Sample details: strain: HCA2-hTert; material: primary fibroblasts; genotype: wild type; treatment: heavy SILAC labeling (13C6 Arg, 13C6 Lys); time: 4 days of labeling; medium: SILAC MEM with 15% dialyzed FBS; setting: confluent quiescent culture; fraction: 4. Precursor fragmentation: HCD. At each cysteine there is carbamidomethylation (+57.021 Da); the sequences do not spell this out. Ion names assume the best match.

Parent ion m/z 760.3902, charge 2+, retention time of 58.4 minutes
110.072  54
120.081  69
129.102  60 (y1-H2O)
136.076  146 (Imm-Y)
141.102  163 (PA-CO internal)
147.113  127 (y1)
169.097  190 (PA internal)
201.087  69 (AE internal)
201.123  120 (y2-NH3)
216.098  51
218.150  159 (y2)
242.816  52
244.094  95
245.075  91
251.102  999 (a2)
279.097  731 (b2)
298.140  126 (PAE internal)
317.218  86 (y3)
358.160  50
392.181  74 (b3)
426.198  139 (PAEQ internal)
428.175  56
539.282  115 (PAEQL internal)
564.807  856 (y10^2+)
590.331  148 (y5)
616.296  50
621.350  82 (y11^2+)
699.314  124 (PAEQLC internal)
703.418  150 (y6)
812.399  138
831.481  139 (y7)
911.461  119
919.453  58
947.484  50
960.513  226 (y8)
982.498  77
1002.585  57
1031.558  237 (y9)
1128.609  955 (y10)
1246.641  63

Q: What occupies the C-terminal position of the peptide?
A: Lysine, i.e. K.

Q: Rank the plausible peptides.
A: DYLPAEQLCIVAK
Reliability: 0.90
Lower-ranked matches: -

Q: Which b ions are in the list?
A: b2 and b3.

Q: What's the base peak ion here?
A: Peak m/z 251.102 -> a2: the first 2 residues (DY), charge 1+, minus CO.